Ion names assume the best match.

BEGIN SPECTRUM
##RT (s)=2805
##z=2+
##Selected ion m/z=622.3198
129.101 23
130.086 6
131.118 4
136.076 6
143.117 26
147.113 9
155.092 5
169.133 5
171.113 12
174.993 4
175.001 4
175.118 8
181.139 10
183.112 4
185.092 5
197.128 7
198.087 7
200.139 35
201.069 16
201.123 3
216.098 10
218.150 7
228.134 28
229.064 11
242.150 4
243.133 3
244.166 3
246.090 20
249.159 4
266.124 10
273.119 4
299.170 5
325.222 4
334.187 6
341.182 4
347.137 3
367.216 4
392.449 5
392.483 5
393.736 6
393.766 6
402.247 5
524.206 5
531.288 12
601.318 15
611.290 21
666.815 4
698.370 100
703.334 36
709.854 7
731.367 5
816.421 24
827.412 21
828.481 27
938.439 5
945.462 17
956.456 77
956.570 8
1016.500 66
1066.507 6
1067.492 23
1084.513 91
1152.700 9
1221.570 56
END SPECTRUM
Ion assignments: y_1 at 175.118 | a_2 at 200.139 | b_2 at 228.134 | b_3 at 299.170 | y_3 at 402.247 | y_4 at 531.288 | y_6 at 703.334 | y_7 at 816.421 | b_9-NH3 at 938.439 | y_8 at 945.462 | y_9 at 1016.500
Sequence: NLAEIGDEINR
Match probability: 90%
Competing matches: -
Mods: none | Calculated mass: 1242.6204 Da | Precursor error: +3.7 ppm | Cleavages seen: 7 of 10 | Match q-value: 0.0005 | Protein's organism: Schistosoma mansoni | Neutral mass: 1242.625 Da | Order not fixed by the main ion series: N1-L2, G6-D7, I9-N10

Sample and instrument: Sample source (organism): Schistosoma mansoni. Recorded for this sample: material: esophageal fragment of adult worm; time: adult, 45 days after mouse infection. Digestion of the proteins employed trypsin. MS used: Q Exactive HF.